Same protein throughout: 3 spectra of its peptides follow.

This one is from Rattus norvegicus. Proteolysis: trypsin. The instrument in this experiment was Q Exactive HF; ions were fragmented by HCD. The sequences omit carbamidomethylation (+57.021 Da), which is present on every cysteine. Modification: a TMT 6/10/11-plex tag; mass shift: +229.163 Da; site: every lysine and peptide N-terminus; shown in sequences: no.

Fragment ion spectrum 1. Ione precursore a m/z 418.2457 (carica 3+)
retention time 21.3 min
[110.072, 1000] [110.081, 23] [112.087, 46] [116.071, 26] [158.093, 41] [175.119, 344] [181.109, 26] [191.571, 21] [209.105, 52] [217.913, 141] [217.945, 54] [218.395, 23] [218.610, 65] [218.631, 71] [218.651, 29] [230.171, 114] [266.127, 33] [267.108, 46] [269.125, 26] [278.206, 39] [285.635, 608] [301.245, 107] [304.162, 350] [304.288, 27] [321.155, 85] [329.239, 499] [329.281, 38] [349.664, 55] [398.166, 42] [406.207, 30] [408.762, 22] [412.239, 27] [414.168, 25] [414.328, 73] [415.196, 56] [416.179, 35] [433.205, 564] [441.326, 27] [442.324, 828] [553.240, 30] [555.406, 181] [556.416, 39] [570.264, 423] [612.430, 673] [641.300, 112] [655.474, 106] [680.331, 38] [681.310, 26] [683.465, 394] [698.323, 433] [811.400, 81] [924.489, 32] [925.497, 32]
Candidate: VILGAHEER, probability 99%
Assignments:
imm(H) 110.07
b2 442.32
b4 612.43
y4++ 285.64
y3 433.21
b1 329.24
y6 698.32
y4 570.26
b5 683.47
y2 304.16
y1 175.12
b3 555.41
whole tag 230.17
y5 641.30
a1 301.25
a5 655.47
y5++ 321.16
y7 811.40
a2 414.33
y3-H2O 415.20
y6++ 349.66
int. AH 209.11
int. HE 267.11
imm(R-NH3) 112.09
y1-NH3 158.09
y3-NH3 416.18
int. GAH 266.13
y8 isotope 925.50
y8 924.49
y7++ 406.21
y4-NH3 553.24
parent-H2O+++ 412.24
int. AH-CO 181.11

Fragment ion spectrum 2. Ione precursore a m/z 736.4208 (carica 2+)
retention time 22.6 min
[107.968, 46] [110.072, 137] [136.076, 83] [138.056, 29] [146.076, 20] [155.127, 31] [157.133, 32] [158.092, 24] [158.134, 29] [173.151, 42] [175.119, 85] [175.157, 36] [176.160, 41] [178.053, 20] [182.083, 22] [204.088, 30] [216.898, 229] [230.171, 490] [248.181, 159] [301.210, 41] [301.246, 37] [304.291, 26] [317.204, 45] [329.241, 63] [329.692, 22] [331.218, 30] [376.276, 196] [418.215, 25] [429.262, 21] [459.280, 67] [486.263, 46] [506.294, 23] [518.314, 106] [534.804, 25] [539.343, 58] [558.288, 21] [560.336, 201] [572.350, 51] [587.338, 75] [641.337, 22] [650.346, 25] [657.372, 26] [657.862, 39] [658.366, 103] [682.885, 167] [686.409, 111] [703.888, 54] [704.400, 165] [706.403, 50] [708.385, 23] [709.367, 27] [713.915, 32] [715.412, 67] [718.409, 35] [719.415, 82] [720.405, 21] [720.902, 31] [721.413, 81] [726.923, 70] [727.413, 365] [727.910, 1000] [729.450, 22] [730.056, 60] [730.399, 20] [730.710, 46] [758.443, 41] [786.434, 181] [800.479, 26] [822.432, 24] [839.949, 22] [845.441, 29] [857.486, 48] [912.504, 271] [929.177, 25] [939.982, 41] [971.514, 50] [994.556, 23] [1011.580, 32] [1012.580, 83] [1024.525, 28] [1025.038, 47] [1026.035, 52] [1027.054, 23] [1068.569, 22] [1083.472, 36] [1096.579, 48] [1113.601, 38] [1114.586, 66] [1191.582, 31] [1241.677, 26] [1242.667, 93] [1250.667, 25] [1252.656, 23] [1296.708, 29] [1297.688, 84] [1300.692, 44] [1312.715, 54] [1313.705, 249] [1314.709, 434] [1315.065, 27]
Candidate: SSRPEFYK, probability 95%
Assignments:
parent-NH3++ 727.91
whole tag 230.17
parent-H2O++ 727.41
y5 912.50
b3 560.34
y1 376.28
b5 786.43
y3 686.41
imm(Y) 136.08
y2 539.34
b1 317.20
y6++ 534.80

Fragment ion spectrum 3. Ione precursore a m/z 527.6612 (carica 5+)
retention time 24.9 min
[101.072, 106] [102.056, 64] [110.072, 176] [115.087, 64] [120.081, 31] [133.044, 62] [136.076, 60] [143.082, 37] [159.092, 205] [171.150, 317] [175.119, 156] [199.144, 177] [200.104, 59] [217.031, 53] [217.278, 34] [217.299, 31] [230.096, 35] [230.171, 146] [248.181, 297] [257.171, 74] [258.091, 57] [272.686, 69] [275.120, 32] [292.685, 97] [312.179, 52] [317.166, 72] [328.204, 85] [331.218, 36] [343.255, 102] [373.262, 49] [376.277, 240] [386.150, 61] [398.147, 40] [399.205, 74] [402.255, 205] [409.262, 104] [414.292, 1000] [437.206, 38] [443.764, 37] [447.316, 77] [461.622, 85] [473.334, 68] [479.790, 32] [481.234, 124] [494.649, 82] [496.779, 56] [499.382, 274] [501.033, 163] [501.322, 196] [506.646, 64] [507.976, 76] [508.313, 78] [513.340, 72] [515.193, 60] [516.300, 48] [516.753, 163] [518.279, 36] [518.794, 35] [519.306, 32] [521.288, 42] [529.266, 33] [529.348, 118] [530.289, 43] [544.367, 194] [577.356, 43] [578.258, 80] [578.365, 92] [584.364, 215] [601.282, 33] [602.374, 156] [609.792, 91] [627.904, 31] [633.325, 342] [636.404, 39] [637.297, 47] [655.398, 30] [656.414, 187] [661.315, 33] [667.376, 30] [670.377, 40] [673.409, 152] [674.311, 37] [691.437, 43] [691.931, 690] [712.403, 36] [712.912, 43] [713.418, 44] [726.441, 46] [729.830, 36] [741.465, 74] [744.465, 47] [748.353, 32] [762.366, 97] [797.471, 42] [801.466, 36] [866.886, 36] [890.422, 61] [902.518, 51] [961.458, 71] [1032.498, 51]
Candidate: TAVTAAGTPCQEWAAQEPHSHR, probability 99%
Assignments:
y5 633.33
b4-H2O 584.36
b2 402.26
imm(W) 159.09
b3 501.32
imm(H) 110.07
y9++ 516.75
y1 175.12
b4 602.37
b5 673.41
whole tag 230.17
y8++ 481.23
imm(Q) 101.07
y6 762.37
y10++ 609.79
y14+++ 578.26
y3 399.21
y5++ 317.17
y8 961.46
a3 473.33
imm(E) 102.06
imm(C(cam)) 133.04
y7 890.42
int. PCQ 386.15
int. PCQE 515.19
int. AAG 200.10
y2 312.18
b8 902.52
y9 1032.50
b6-H2O 726.44
y7-NH3++ 437.21
y11++ 674.31
y14++ 866.89
b7 801.47
b1 331.22
y12-NH3++ 729.83
y10-NH3++ 601.28
b5-H2O 655.40

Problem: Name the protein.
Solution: Plasminogen (Plg, Q01177).

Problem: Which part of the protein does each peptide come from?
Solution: TAVTAAGTPCQEWAAQEPHSHR (493-514), SSRPEFYK (629-636), VILGAHEER (637-645).

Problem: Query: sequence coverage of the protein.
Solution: Coverage: 39 of 812 residues, 5%.